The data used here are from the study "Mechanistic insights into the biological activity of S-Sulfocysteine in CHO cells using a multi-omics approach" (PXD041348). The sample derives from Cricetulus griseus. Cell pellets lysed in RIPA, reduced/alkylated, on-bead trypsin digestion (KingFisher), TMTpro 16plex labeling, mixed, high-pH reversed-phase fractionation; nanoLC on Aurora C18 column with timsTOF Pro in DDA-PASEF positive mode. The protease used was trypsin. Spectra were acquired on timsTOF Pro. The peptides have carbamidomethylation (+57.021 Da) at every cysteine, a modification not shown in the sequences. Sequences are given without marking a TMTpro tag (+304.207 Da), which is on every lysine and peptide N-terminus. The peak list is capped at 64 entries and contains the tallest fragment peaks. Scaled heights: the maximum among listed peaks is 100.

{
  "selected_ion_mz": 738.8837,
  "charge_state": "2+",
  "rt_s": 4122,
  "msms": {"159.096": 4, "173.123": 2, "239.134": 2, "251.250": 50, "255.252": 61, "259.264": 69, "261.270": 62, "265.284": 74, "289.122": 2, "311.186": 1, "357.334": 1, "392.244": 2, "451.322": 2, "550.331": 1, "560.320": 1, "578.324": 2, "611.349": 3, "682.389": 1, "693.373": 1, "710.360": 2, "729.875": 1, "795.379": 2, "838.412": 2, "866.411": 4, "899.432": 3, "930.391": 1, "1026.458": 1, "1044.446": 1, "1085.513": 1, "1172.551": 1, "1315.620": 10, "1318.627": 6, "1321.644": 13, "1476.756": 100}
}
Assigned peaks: y1 +K at 451.32; y2 +C at 611.35; y3 +A at 682.39; y5 +CG at 899.43; y6 +W at 1085.51; b1 +S at 392.24; b2 +W at 578.32; b4 +CG at 795.38; b5 +A at 866.41; b6 +C at 1026.46; b2-H2O at 560.32; a2 at 550.33; a3 at 710.36; a5 at 838.41; parent-H2O 2+ at 729.88; parent at 1476.76
Call: SWCGACK (90%)
Precursor error: +1.2 ppm
Share of listed intensity explained: 26%
Bond coverage: 5 of 6
Protein match: Thioredoxin domain-containing protein 12 (Txndc12, A0A8C2QLA1)
Observed mass: 1475.753 Da
Order taken from the database: C3-G4